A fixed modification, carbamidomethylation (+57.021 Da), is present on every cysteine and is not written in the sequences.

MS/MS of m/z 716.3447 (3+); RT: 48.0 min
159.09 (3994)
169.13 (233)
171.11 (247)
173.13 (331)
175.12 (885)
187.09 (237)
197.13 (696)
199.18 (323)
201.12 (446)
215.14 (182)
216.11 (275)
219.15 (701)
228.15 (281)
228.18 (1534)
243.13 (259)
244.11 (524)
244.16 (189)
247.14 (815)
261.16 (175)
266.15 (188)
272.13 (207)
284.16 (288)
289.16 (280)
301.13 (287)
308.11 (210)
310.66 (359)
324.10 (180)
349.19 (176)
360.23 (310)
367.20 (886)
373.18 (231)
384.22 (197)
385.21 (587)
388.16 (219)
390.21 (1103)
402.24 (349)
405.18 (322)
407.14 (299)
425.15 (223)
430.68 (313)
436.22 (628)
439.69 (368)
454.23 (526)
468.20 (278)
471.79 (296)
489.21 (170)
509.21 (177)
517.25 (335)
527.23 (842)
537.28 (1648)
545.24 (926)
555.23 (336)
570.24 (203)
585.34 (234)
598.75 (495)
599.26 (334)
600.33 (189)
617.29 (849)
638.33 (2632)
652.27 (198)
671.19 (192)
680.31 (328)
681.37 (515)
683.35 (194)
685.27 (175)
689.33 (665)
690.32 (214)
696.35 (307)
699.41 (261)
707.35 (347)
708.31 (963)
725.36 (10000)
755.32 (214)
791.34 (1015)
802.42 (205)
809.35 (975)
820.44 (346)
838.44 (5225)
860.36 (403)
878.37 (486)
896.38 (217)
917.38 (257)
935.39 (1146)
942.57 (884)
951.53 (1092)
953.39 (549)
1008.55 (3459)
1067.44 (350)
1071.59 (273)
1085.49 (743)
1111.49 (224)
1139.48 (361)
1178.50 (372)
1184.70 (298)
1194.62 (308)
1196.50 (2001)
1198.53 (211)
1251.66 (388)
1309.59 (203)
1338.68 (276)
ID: (+26.02)-LGSTCYTSGWGLISTFTNR (confidence 0.85)
Calculated monoisotopic mass: 2146.0153 Da | Taxon: Equus caballus | Neutral mass: 2146.012 Da | Order not fixed by the main ion series: L1-G2
Identified fragments: immonium W (159.09) | a2 (169.13) | internal GL (171.11) | internal IS-CO (173.13) | y1 (175.12) | b2 (197.13) | internal IS (201.12) | internal GW-CO (216.11) | internal GW (244.11) | b3-H2O (266.15) | y2-NH3 (272.13) | b3 (284.16) | y2 (289.16) | internal GWG (301.13) | y5-H2O++ (310.66) | internal CY (324.10) | b4-H2O (367.20) | y3-NH3 (373.18) | b4 (385.21) | internal SGWG (388.16) | y3 (390.21) | internal TCY-H2O (407.14) | internal TCY (425.15) | b5-H2O (527.23) | y4 (537.28) | b5 (545.24) | y5 (638.33) | a6 (680.31) | y6-H2O (707.35) | b6 (708.31) | y6 (725.36) | b7-H2O (791.34) | b7 (809.35) | y7-H2O (820.44) | y7 (838.44) | b8-H2O (878.37) | b8 (896.38) | b9-H2O (935.39) | y8 (951.53) | y9 (1008.55) | a10 (1111.49) | b10 (1139.48) | b11-H2O (1178.50) | y10 (1194.62) | b11 (1196.50) | y11 (1251.66) | b12 (1309.59) | y12 (1338.68)

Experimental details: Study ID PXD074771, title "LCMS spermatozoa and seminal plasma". The origin of the sample is Equus caballus. The sample: material: spermatozoa (semen pellet). Enzyme used for proteolysis: trypsin. These are HCD spectra acquired on Q Exactive HF.